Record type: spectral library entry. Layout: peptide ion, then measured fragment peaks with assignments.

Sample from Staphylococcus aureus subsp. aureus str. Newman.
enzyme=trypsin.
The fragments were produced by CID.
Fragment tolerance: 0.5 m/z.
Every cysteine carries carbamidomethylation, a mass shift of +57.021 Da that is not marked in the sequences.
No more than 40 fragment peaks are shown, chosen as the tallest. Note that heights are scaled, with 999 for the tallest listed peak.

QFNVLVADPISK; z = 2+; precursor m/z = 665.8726
373.2 65 b3-NH3
444.3 220 y4
471.3 47
472.2 164 b4-NH3
489.3 52 b4
559.4 88 y5
567.5 85
580.4 197
585.3 139 b5-NH3
602.4 55 b5
630.4 313 y6
647.6 57
648.4 60
656.9 999 p-H2O(2+)
683.5 33 b6-H2O
684.4 89 b6-NH3
701.5 58 b6
707.2 159
729.4 311 y7
730.8 100
744.6 58 a7
745.5 119
746.7 45
752.5 47
754.5 49 b7-H2O
755.5 37
792.4 80
793.0 55
800.5 34
816.7 109
825.6 90 y8-NH3
842.5 366 y8
850.6 43
858.7 37
869.5 85 b8-H2O
887.6 35 b8
941.7 51 y9
1030.7 60
1055.6 106 y10
1060.5 56
Conf.: 99%

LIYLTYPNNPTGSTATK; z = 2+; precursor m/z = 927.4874
384.3 11
390.2 25 b3
473.3 59
491.2 12
523.3 21
544.4 20 y11(2+)
559.2 18
564.4 18 y6
586.4 56 b5-H2O
604.5 38 b5
626.1 20
636.4 81
654.4 46
721.5 15
722.5 24
733.1 15
739.6 18
749.4 175 b6-H2O
762.5 94 y8
767.4 121 b6
771.9 17
805.5 65 y15-H2O(2+)
814.5 95 y15(2+)
846.6 15
869.6 12
876.6 17
883.7 29
900.5 15
909.4 33
910.3 21
990.6 14
1069.7 27 y11-H2O
1070.7 19
1074.7 17
1087.6 999 y11
1092.7 24 b9
1152.8 13
1250.8 228 y12
1351.6 117 y13
1464.9 27 y14
Conf.: 99%

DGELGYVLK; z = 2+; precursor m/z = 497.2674
147.1 21 y1
173.1 49 b2
243.2 42 y2-NH3
256.1 23
260.2 86 y2
274.1 26 a3
284.1 109 b3-H2O
302.1 310 b3
351.2 18
352.2 27
359.3 117 y3
369.1 42
387.3 28 a4
397.2 74 b4-H2O
402.3 35
411.4 35 y7(2+)
415.2 287 b4
439.7 34
445.3 22
454.3 40 b5-H2O
468.3 19
472.3 49 b5
479.4 69
480.3 25
482.2 21
488.2 319 p-H2O(2+)
522.4 121 y4
543.7 38
575.6 28
579.4 999 y5
581.2 82
581.8 57
617.3 46 b6-H2O
635.4 59 b6
692.5 843 y6
716.5 39 b7-H2O
734.4 81 b7
821.7 91 y7
829.5 60 b8-H2O
847.5 124 b8
Conf.: 99%

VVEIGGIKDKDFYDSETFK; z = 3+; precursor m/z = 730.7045
537.7 117
555.4 57 b6
578.0 144 b11(2+)
611.5 117 y5
621.9 115 y16(3+)
637.0 67
658.8 135
659.4 87
664.7 353 y17(3+)
665.5 70
682.4 59
698.1 187 y11(2+)
708.5 64
712.6 127
713.5 191
718.2 126
719.1 198
721.6 142
762.1 71 y12(2+)
777.5 114
790.5 108 b14(2+)
818.6 75 y13(2+)
847.1 123 y14(2+)
866.7 62
875.7 677 y15(2+)
876.5 152
889.4 131 y7
890.5 107
932.2 421 y16(2+)
933.1 76
987.7 229 y17-H2O(2+)
996.8 999 y17(2+)
997.5 276
1036.7 78 y8
1037.8 78
1046.3 89 y18(2+)
1073.7 63
1074.6 471
1075.6 115
1151.6 61 y9
Conf.: 99%